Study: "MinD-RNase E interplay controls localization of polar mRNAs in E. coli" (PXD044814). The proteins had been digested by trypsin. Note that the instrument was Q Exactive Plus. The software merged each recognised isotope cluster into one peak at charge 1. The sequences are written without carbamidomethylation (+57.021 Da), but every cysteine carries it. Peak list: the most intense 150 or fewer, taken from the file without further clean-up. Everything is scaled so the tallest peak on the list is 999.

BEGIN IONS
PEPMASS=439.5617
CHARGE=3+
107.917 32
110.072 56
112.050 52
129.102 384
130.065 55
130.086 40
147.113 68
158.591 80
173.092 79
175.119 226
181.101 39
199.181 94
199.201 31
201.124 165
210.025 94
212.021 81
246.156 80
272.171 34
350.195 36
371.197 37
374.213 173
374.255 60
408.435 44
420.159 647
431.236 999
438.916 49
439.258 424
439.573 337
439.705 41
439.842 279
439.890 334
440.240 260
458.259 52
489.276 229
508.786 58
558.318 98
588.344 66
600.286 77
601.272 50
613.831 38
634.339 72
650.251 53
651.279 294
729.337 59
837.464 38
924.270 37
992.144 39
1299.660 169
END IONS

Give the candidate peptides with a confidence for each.
EREWQVDKAR
Reliability: 99%
Close rivals: none

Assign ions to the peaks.
175.119	y1
246.156	y2
374.255	y3
489.276	y4
588.344	y5
601.272	b4
729.337	b5
350.195	y6-NH3^2+